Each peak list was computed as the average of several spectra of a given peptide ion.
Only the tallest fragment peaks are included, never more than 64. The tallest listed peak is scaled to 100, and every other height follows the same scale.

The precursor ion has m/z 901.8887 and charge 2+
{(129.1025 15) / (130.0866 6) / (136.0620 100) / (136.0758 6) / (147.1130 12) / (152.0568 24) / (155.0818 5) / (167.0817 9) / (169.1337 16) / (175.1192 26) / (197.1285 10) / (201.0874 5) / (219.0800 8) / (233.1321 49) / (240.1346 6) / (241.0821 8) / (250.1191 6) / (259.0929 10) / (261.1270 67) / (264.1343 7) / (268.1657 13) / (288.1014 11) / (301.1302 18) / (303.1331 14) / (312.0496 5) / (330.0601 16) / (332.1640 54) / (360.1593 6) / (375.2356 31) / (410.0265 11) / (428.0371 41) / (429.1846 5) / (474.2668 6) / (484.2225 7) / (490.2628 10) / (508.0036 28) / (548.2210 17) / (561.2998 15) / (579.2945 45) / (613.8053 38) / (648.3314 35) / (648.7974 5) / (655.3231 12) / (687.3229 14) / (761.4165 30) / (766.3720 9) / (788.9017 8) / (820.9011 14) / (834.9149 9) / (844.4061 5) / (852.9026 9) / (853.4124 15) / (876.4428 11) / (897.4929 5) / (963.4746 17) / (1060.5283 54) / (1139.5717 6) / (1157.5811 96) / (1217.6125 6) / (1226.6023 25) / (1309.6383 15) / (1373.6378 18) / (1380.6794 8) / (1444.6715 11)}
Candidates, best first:
1. M[+15.9949]IAM[+15.9949]S[+79.9663]PPSDLSADSIR, almost certain, 99%
Mods: oxidation on M1, oxidation on M4 and phosphorylation on S5 | Molecular formula: C70H120N19O30PS2 | Monoisotopic mass: 1801.7628 Da | Explained intensity: 59% | Backbone bonds with an ion: 12 of 15 | Source protein: Glucose-6-phosphate 1-dehydrogenase (zwf, P0AC53) | Protein positions: 246-261 | Species: Escherichia coli | Order taken from the database: M1-I2, M4-S5, S14-I15
What each peak is: 175.1192 [y1], 197.1285 [b2-CH4SO], 219.0800 [internal AM[+15.9949]], 233.1321 [a2], 261.1270 [b2], 268.1657 [b3-CH4SO], 332.1640 [b3], 375.2356 [y3], 490.2628 [y4], 548.2210 [b5-H3PO4], 561.2998 [y5], 579.2945 [y11^2], 613.8053 [y12-H3PO4^2], 648.3314 [y6], 687.3229 [y13-H3PO4^2], 761.4165 [y7], 852.9026 [parent-H3PO4^2], 853.4124 [parent-H3PO4^2 isotope], 876.4428 [y8], 963.4746 [y9], 1060.5283 [y10], 1139.5717 [y11-H2O], 1157.5811 [y11], 1226.6023 [y12-H3PO4], 1373.6378 [y13-H3PO4], 1444.6715 [y14-H3PO4]

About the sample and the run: Biological source: Escherichia coli. The peptide ions were fragmented by HCD.